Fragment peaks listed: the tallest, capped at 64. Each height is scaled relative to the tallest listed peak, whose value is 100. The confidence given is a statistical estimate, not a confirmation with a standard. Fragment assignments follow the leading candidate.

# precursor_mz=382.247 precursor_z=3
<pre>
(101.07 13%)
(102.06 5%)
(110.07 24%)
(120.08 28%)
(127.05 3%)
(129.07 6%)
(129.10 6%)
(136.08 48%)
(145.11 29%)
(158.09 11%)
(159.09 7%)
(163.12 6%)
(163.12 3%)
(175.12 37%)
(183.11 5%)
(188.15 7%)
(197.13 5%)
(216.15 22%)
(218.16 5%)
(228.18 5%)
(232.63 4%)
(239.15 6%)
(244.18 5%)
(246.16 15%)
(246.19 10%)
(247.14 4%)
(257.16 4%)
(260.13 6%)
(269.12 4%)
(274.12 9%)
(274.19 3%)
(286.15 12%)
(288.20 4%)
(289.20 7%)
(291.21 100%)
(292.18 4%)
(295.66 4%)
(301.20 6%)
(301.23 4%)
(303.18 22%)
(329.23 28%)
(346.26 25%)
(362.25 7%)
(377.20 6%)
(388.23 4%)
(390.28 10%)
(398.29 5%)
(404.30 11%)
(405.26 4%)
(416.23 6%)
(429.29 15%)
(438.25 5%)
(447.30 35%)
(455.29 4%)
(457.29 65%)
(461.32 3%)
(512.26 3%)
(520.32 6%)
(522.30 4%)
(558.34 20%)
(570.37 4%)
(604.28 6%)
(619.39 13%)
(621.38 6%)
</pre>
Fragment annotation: {"y1": 291.21, "y2": 390.28, "y3": 447.30, "b1": 216.15, "b2": 329.23, "b3": 457.29, "b4": 570.37, "y1-NH3": 274.19, "y4-NH3": 558.34, "a1": 188.15, "a2": 301.23, "a3": 429.29, "imm. Q": 101.07, "cleaved tag": 145.11}
Plausible peptides:
1. [+144.1021]-ALQIQGVK[+144.1021] 99%
Matched intensity: 44% | Species: Mus musculus | Measured neutral mass: 1143.719 Da

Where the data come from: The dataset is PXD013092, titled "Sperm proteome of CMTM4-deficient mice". This sample is of Mus musculus origin. Sample details: material: sperm; itraq mix: Cmtm4 knockout and wild type. The peptides result from digestion with trypsin. Tandem mass spectra were obtained on Q Exactive.